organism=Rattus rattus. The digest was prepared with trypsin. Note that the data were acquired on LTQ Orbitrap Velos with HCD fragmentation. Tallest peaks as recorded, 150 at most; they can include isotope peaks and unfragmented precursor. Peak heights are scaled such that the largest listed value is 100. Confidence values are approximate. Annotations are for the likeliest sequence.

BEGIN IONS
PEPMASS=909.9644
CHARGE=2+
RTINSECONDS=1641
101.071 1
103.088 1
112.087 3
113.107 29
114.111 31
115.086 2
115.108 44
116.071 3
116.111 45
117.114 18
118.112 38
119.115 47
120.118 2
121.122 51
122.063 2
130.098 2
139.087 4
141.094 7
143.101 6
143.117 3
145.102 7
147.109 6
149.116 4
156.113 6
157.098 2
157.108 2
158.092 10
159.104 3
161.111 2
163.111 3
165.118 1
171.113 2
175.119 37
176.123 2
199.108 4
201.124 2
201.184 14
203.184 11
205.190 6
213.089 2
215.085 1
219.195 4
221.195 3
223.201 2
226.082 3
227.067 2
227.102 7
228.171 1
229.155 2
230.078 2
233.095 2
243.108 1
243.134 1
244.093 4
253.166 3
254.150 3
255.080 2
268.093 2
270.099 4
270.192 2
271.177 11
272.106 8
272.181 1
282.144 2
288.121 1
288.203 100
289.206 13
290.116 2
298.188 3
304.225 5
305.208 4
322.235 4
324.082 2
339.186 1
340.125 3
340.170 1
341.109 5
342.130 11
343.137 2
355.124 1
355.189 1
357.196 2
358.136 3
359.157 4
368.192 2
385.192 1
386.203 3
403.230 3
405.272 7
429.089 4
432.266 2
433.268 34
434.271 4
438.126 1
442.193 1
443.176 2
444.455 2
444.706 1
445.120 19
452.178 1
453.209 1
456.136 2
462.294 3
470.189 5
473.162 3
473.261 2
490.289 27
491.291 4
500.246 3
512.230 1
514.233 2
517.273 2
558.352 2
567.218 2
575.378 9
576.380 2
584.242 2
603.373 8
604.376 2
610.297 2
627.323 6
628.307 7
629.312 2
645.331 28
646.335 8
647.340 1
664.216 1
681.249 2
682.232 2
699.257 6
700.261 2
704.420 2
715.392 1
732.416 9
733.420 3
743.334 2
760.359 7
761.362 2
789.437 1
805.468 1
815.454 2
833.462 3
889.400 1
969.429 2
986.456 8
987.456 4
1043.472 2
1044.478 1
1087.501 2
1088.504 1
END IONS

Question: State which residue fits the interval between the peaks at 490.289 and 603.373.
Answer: A gap of 113.084 fits leucine or isoleucine (L/I), residue mass 113.084.

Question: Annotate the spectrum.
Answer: imm Q (101.07), imm R-NH3 (112.09), reporter (113.11), reporter (114.11), reporter (115.11), reporter (116.11), reporter (117.11), reporter (118.11), reporter (119.12), reporter (120.12), reporter (121.12), int(GI-CO) (143.12), y1-H2O (157.11), y1-NH3 (158.09), int(GI) (171.11), y1 (175.12), y1 iso1 (176.12), int(TP) (199.11), int(PE) (227.10), int(ND) (230.08), int(QN) (243.11), int(IE) (243.13), int(DQ) (244.09), y2-H2O (270.19), y2-NH3 (271.18), y2-NH3 iso1 (272.18), y2 (288.20), y2 iso1 (289.21), whole tag (305.21), int(PED) (342.13), int(PED) iso1 (343.14), int(DQN) (358.14), y3-NH3 (386.20), y3 (403.23), a1 (405.27), b1 (433.27), b1 iso1 (434.27), int(TPED) (443.18), a2 (462.29), int(PEDQ) (470.19), int(DQND) (473.16), b2-NH3 (473.26), b2 (490.29), b2 iso1 (491.29), y4-NH3 (500.25), y4 (517.27), a3 (575.38), a3 iso1 (576.38), b3 (603.37), b3 iso1 (604.38), y5-H2O (627.32), y5-NH3 (628.31), y5-NH3 iso1 (629.31), y5 (645.33), y5 iso1 (646.34), y5 iso2 (647.34), int(PEDQND) (699.26), int(PEDQND) iso1 (700.26), a4 (704.42), b4-NH3 (715.39), b4 (732.42), b4 iso1 (733.42), y6-NH3 (743.33), y6 (760.36), y6 iso1 (761.36), a5 (805.47), b5-H2O (815.45), b5 (833.46), y7 (889.40), y8-NH3 (969.43), y8 (986.46), y8 iso1 (987.46), y9 (1087.50), y9 iso1 (1088.50)

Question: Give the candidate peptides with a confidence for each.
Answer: (+304.21)-QGIETPEDQNDLR, probable

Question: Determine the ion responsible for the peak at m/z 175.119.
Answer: The ion y1 accounts for m/z 175.119: the last residue (R), charge 1+.

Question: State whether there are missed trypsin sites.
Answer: None were missed.

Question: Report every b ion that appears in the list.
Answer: b1, b2, b3, b4 and b5.

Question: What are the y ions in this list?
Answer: y1, y2, y3, y4, y5, y6, y7, y8 and y9.